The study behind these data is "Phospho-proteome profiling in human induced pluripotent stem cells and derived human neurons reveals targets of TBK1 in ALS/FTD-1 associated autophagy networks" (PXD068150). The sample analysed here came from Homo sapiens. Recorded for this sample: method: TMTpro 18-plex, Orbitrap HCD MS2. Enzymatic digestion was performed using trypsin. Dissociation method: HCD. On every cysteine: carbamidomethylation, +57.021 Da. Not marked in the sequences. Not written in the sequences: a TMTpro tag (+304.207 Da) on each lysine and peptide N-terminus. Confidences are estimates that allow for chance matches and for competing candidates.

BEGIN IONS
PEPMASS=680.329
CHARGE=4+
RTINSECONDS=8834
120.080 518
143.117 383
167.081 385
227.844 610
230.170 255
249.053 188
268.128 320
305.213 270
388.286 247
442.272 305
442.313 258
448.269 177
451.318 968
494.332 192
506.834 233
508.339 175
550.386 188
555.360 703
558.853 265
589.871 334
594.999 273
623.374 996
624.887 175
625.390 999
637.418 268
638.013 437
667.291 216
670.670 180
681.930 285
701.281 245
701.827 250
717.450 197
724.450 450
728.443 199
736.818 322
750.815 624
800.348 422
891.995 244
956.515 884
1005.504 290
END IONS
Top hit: AGDRNS[Phospho]EDDGVVM[Oxidation]TFSSVK
Estimated probability: 90%
Molecular formula: C98[13C]14H183N26[15N]4O43PS
Calculated monoisotopic mass: 2717.2865 Da
Share of listed intensity explained: 28%
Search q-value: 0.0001
Protein match: Protein AATF (AATF, Q9NY61)
Organism: Homo sapiens
Neutral mass: 2717.287 Da
Stretches of unproven order: A1-G10, M13-F15
Peak assignments: y1 = 451.32; y2 = 550.39; y3 = 637.42; y4 = 724.45; b10 2+ = 701.28; b11 2+ = 750.82; b12 2+ = 800.35; b11-H3PO4 2+ = 701.83; Imm-F = 120.08; whole tag = 305.21